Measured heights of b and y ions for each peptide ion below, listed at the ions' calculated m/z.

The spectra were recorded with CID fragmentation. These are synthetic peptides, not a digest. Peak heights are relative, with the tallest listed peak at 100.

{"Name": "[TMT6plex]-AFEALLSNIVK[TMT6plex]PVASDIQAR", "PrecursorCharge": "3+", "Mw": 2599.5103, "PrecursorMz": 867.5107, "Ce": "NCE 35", "moz": [301.207, 448.276, 487.299, 577.318, 602.326, 648.355, 657.391, 689.358, 706.925, 760.395, 761.440, 763.467, 820.488, 823.008, 859.463, 871.534, 874.524, 921.069, 956.516, 961.556, 977.088, 1000.103, 1012.607, 1057.617, 1075.599, 1077.128, 1114.159, 1150.662, 1178.188, 1188.683, 1213.707, 1287.751, 1313.774, 1412.842, 1645.009], "i": [4, 5, 29, 15, 2, 18, 15, 4, 12, 7, 29, 9, 8, 100, 3, 1, 10, 12, 74, 7, 7, 1, 16, 45, 9, 9, 2, 15, 4, 12, 8, 9, 10, 6, 2], "ann": ["b_1", "b_2", "y_4", "b_3", "y_5", "b_4", "y_10(2+)", "y_6", "y_11(2+)", "y_7", "b_5", "y_12(2+)", "y_13(2+)", "b_11(2+)", "y_8", "b_12(2+)", "b_6", "b_13(2+)", "y_9", "b_7", "y_16(2+)", "b_15(2+)", "y_17(2+)", "b_16(2+)", "b_8", "y_18(2+)", "b_17(2+)", "y_19(2+)", "b_18(2+)", "b_9", "b_19(2+)", "b_10", "y_10", "y_11", "b_11"]}

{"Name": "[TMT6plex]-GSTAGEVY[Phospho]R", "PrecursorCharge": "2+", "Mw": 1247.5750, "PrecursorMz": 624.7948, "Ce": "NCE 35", "moz": [175.119, 287.192, 374.224, 387.663, 418.149, 438.187, 475.271, 517.217, 546.308, 603.330, 646.260, 703.281, 732.373, 774.318, 831.441, 875.366, 962.398, 1074.471], "i": [2, 13, 11, 2, 16, 3, 21, 61, 40, 81, 2, 28, 100, 23, 54, 15, 12, 38], "ann": ["y_1", "b_1", "b_2", "y_6(2+)", "y_2", "y_7(2+)", "b_3", "y_3", "b_4", "b_5", "y_4", "y_5", "b_6", "y_6", "b_7", "y_7", "y_8", "b_8"]}

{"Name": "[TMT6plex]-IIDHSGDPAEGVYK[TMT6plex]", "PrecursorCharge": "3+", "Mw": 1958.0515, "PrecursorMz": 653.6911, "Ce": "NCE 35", "moz": [343.254, 354.716, 376.276, 398.232, 426.742, 456.338, 484.256, 496.784, 532.782, 539.339, 554.298, 568.301, 571.365, 626.325, 632.822, 638.407, 661.333, 694.854, 695.429, 708.424, 710.867, 792.399, 795.456, 808.910, 824.472, 852.478, 895.509, 967.505, 992.561, 1164.610], "i": [1, 10, 17, 4, 5, 2, 100, 52, 11, 80, 7, 30, 10, 7, 90, 19, 33, 5, 53, 11, 52, 6, 3, 1, 19, 3, 4, 43, 31, 2], "ann": ["b_1", "b_4(2+)", "y_1", "b_5(2+)", "b_6(2+)", "b_2", "b_7(2+)", "y_7(2+)", "b_8(2+)", "y_2", "y_8(2+)", "b_9(2+)", "b_3", "y_10(2+)", "b_10(2+)", "y_3", "b_11(2+)", "y_11(2+)", "y_4", "b_4", "b_12(2+)", "b_13(2+)", "b_5", "y_13(2+)", "y_5", "b_6", "y_6", "b_7", "y_7", "y_9"]}

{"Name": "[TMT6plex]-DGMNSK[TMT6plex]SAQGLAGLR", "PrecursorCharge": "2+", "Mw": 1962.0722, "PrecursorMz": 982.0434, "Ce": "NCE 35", "moz": [345.197, 402.219, 416.262, 533.259, 586.367, 615.380, 647.302, 658.896, 689.363, 714.426, 715.917, 717.874, 734.334, 774.416, 781.438, 785.463, 809.935, 838.446, 872.495, 894.988, 1091.592, 1178.624, 1229.753, 1249.661, 1316.785, 1377.720, 1430.828, 1434.741, 1547.825, 1618.890, 1675.884, 1788.968], "i": [9, 2, 3, 2, 5, 2, 5, 4, 2, 4, 3, 5, 2, 5, 1, 3, 100, 9, 7, 15, 3, 2, 2, 2, 3, 5, 3, 1, 2, 10, 1, 9], "ann": ["b_1", "b_2", "y_4", "b_3", "y_6", "y_10(2+)", "b_4", "y_11(2+)", "b_9(2+)", "y_7", "y_12(2+)", "b_10(2+)", "b_5", "b_11(2+)", "y_13(2+)", "y_8", "b_12(2+)", "b_13(2+)", "y_9", "b_14(2+)", "b_6", "b_7", "y_10", "b_8", "y_11", "b_9", "y_12", "b_10", "b_11", "y_14", "b_13", "b_14"]}

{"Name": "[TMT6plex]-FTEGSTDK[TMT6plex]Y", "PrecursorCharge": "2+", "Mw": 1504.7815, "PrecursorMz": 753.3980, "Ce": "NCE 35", "moz": [377.239, 378.210, 450.237, 478.286, 539.339, 607.329, 654.366, 662.861, 664.350, 842.446, 852.430, 899.467, 967.457, 1028.510, 1129.557], "i": [13, 1, 2, 7, 100, 24, 6, 32, 9, 5, 3, 30, 95, 8, 25], "ann": ["b_1", "y_4(2+)", "y_6(2+)", "b_2", "y_2", "b_3", "y_3", "b_8(2+)", "b_4", "y_5", "b_6", "y_6", "b_7", "y_7", "y_8"]}

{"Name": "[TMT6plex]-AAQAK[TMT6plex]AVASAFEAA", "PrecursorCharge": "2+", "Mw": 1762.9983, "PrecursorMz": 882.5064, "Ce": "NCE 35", "moz": [301.207, 372.244, 500.303, 549.855, 571.340, 628.890, 664.409, 666.309, 696.888, 737.943, 765.378, 802.464, 836.415, 837.983, 928.598, 999.635, 1193.673, 1264.710, 1463.806], "i": [1, 1, 8, 1, 21, 6, 2, 1, 2, 39, 7, 100, 3, 79, 4, 4, 2, 1, 1], "ann": ["b_1", "b_2", "b_3", "b_7(2+)", "b_4", "b_9(2+)", "b_10(2+)", "y_7", "y_12(2+)", "b_11(2+)", "y_8", "b_12(2+)", "y_9", "b_13(2+)", "b_5", "b_6", "y_10", "y_11", "y_13"]}

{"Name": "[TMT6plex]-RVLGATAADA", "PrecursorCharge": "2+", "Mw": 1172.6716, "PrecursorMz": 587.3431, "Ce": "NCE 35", "moz": [386.271, 414.269, 449.787, 485.340, 542.819, 598.424, 726.482, 827.530, 898.567, 969.604], "i": [1, 4, 13, 15, 100, 1, 2, 2, 4, 3], "ann": ["b_1", "b_6(2+)", "b_7(2+)", "b_2", "b_9(2+)", "b_3", "b_5", "b_6", "b_7", "b_8"]}

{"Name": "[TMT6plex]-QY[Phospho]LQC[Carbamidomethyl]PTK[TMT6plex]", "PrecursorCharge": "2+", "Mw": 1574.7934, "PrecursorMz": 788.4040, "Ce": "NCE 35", "moz": [358.229, 376.276, 477.323, 574.376, 601.258, 714.343, 734.407, 842.401, 862.465, 975.549, 1002.432, 1099.484, 1200.532, 1218.579], "i": [10, 46, 7, 100, 22, 32, 89, 48, 36, 20, 50, 2, 21, 30], "ann": ["b_1", "y_1", "y_2", "y_3", "b_2", "b_3", "y_4", "b_4", "y_5", "y_6", "b_5", "b_6", "b_7", "y_7"]}

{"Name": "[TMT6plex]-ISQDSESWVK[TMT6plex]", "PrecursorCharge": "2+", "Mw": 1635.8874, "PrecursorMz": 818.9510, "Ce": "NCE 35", "moz": [343.254, 376.276, 430.286, 475.344, 540.282, 558.345, 661.423, 673.372, 748.456, 760.404, 877.498, 889.446, 964.530, 976.478, 1079.557, 1162.558, 1207.616, 1261.626, 1294.648], "i": [15, 37, 8, 17, 3, 9, 10, 100, 33, 7, 6, 26, 96, 8, 14, 19, 5, 27, 48], "ann": ["b_1", "y_1", "b_2", "y_2", "y_7(2+)", "b_3", "y_3", "b_4", "y_4", "b_5", "y_5", "b_6", "y_6", "b_7", "y_7", "b_8", "y_8", "b_9", "y_9"]}

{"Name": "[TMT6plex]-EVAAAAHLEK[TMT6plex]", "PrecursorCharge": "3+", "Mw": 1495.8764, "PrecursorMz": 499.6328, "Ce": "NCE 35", "moz": [359.213, 376.276, 378.234, 413.753, 440.248, 449.271, 458.281, 484.790, 505.318, 529.318, 561.311, 569.843, 600.355, 618.402, 671.393, 742.430, 755.461, 879.489], "i": [2, 22, 35, 4, 100, 2, 2, 4, 50, 2, 13, 3, 8, 66, 34, 77, 6, 1], "ann": ["b_1", "y_1", "y_4(2+)", "y_5(2+)", "b_7(2+)", "y_6(2+)", "b_2", "y_7(2+)", "y_2", "b_3", "b_9(2+)", "y_9(2+)", "b_4", "y_3", "b_5", "b_6", "y_4", "b_7"]}

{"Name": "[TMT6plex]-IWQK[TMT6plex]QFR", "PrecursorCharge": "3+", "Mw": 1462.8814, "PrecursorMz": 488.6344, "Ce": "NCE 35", "moz": [175.119, 322.187, 343.254, 404.256, 450.246, 468.285, 507.829, 529.334, 561.325, 571.858, 645.392, 657.392, 807.504], "i": [19, 5, 30, 5, 5, 15, 91, 12, 100, 96, 71, 11, 2], "ann": ["y_1", "y_2", "b_1", "y_4(2+)", "y_3", "y_5(2+)", "b_4(2+)", "b_2", "y_6(2+)", "b_5(2+)", "b_6(2+)", "b_3", "y_4"]}

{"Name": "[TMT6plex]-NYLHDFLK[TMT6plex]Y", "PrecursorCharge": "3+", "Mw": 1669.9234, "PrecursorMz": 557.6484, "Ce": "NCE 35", "moz": [379.213, 436.727, 507.276, 510.261, 526.292, 539.339, 566.803, 620.361, 652.423, 757.419, 799.492, 872.446, 914.518], "i": [20, 100, 6, 53, 10, 36, 4, 27, 21, 7, 20, 1, 16], "ann": ["b_4(2+)", "b_5(2+)", "b_2", "b_6(2+)", "y_6(2+)", "y_2", "b_7(2+)", "b_3", "y_3", "b_4", "y_4", "b_5", "y_5"]}